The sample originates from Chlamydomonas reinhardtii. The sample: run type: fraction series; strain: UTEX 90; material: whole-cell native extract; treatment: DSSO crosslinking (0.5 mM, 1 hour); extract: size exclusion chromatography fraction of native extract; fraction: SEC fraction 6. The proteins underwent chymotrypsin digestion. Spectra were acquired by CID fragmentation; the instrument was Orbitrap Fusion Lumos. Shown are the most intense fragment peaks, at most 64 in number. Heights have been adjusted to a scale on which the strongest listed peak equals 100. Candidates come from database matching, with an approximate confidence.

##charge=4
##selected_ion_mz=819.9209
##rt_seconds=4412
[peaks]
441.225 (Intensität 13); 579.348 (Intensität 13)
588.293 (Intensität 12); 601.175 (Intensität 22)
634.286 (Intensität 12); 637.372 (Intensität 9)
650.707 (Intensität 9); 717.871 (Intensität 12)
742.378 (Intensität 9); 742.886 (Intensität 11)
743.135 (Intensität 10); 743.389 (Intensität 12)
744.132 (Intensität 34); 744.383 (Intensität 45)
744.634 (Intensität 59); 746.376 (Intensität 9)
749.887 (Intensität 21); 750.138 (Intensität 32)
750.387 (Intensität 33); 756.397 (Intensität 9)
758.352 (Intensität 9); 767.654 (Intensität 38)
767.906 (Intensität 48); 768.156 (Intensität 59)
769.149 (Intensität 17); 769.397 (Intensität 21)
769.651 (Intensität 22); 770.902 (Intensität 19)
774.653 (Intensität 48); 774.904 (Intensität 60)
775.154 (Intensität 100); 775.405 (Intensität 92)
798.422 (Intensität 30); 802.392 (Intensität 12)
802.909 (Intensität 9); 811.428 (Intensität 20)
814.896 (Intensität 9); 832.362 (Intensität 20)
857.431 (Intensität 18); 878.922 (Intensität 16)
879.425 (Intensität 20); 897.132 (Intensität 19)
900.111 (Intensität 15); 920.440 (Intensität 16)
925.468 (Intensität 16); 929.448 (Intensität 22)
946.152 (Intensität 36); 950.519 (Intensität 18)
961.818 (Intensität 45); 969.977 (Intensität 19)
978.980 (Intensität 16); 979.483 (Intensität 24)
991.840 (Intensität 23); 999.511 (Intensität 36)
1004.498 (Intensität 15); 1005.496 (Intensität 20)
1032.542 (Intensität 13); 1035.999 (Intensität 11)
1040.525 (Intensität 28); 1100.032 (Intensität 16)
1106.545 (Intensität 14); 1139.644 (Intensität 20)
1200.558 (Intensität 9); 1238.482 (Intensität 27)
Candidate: GFVHFEDQAAADRAIQTVNQKEIEGKIVY
Estimated confidence: 0.99
Could also be: none
PTMs: none
Chemical formula: C146H226N40O46
Explained intensity: 37%
Protein's organism: Chlamydomonas reinhardtii
Explained peaks:
579.348  y(5)
950.519  y(8) +EIE
897.132  y(24)+++
946.152  y(25)+++ +F
991.840  y(26)+++ +H
744.132  y(26)++++
441.225  b(4)
588.293  b(5) +F
832.362  b(7) +ED
758.352  b(14)++
814.896  b(15)++ +I
878.922  b(16)++ +Q
929.448  b(17)++ +T
978.980  b(18)++ +V
1035.999  b(19)++ +N
1100.032  b(20)++ +Q
900.111  b(24)+++
961.818  b(26)+++ +GK
999.511  b(27)+++ +I
1032.542  b(28)+++ +V
920.440  b(17)-H2O++
969.977  b(18)-H2O++
744.383  y(26)++++ iso1
744.634  y(26)++++ iso2
879.425  b(16)++ iso1
979.483  b(18)++ iso1